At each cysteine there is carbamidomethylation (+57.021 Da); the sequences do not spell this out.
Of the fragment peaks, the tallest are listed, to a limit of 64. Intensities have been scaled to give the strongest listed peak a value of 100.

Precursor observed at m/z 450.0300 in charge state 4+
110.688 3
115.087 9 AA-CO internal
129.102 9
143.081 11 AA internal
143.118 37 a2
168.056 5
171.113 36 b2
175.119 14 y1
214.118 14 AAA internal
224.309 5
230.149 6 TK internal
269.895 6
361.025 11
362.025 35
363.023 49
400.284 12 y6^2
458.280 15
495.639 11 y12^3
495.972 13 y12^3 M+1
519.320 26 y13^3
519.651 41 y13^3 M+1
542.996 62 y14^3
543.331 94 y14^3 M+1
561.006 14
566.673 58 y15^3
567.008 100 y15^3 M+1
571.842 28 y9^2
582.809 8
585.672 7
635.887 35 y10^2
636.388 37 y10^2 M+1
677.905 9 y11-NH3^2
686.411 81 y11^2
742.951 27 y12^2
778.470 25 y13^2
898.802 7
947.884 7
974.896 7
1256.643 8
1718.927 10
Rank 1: VAAAITKNNDLVRKKR
Reliability: 90%
Modified residues: none; Formula: C77H141N27O22; Precursor mass error: +9.1 ppm; Backbone bonds with an ion: 9 of 15; Protein match: Tropomodulin-2 (TMOD2, Q9NZR1); Species: Homo sapiens; Measured neutral mass: 1796.091 Da; Residues whose order the peaks leave open: N8-D10, L11-K15

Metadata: The sample was prepared from Homo sapiens. The sample was digested using trypsin. Fragmentation by HCD.